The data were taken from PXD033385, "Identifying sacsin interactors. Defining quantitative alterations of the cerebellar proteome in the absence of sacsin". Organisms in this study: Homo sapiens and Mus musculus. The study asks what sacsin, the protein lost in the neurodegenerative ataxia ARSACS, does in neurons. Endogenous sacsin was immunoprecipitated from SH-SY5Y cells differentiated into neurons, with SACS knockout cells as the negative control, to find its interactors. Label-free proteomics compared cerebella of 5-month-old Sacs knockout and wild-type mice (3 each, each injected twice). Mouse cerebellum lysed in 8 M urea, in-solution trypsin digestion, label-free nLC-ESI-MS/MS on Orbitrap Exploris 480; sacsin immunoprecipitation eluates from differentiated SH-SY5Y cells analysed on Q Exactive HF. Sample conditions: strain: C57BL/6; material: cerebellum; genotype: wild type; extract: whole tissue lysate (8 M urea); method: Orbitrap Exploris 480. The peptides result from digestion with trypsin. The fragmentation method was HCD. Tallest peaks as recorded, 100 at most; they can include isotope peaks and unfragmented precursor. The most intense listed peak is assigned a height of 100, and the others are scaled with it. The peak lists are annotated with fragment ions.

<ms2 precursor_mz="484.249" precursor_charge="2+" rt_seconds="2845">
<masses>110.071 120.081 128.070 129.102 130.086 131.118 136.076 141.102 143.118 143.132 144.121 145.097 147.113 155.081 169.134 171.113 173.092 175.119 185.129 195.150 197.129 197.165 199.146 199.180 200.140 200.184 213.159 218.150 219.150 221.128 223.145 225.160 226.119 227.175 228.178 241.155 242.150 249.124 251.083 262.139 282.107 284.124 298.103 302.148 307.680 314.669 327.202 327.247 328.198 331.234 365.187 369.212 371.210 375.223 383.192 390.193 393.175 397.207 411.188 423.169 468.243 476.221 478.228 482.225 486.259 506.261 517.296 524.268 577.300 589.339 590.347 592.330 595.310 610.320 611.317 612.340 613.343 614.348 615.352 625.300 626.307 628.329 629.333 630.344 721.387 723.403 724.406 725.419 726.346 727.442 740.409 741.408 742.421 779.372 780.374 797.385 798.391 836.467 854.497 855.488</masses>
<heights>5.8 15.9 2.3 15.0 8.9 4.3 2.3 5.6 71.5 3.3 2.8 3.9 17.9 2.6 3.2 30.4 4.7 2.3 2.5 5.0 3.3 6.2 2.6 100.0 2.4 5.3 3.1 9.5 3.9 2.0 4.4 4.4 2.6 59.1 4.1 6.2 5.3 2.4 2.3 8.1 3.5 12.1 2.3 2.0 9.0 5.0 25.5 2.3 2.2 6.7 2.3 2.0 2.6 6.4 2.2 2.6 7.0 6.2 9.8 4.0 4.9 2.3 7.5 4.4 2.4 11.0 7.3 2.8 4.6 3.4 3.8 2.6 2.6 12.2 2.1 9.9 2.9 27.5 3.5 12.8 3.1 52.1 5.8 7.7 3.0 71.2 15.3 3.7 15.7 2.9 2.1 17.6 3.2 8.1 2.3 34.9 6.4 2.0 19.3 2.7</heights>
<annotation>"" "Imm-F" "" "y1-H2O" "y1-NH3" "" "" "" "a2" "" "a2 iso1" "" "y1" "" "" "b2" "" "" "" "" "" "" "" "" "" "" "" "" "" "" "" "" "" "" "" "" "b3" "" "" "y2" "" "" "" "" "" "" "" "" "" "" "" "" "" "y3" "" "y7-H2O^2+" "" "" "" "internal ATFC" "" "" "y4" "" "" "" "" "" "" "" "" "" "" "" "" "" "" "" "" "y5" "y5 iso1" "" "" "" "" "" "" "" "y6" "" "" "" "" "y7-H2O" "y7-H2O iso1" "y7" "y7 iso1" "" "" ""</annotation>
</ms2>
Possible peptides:
1. GLATFCLDK (99%)
Modifications: none; Chemical formula: C43H70N10O13S; Monoisotopic mass: 966.4845 Da; Explained intensity: 29%; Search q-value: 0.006; Residues the ladder does not order: G1-L2